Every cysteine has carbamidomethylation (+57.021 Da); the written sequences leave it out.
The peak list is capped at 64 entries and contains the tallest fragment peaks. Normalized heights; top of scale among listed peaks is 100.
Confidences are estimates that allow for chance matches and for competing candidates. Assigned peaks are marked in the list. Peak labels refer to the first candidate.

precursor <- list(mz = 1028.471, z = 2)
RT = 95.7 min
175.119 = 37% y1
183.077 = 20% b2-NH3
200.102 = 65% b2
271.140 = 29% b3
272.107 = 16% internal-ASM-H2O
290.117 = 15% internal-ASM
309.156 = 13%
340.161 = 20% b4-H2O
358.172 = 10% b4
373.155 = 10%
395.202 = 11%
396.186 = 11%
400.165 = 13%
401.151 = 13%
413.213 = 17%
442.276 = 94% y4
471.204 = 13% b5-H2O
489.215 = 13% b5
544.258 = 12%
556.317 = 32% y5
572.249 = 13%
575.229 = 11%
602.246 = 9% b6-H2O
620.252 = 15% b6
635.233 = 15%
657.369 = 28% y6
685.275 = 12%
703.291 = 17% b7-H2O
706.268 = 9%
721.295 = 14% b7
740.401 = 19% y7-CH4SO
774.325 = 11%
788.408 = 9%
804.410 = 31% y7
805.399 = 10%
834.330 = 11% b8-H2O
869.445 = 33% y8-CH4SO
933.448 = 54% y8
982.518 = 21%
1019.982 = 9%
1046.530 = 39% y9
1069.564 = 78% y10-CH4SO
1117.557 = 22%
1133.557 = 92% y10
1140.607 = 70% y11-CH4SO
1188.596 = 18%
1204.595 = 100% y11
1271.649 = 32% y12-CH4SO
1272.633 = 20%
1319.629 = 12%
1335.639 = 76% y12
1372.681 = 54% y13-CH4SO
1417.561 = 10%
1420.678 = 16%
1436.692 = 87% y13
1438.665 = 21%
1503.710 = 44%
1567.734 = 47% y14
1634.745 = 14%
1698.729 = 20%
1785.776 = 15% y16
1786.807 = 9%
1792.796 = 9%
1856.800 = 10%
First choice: AQASMMTMASLEM[Oxidation]TNPAVR, probability 99%
Modified residues: oxidation on M13 | Molecular formula: C82H142N24O29S4 | Bonds covered: 15 of 18 | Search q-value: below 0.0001 | Measured neutral mass: 2054.927 Da | Stretches of unproven order: A1-Q2, P16-V18

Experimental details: Species of origin: Bacillus atrophaeus ATCC 9372. Sample conditions: strain: ATCC 9372; material: spores; extract: SDS-PAGE single band, trypsin digest. The peptides come from proteins digested with trypsin. Source instrument: Q Exactive HF.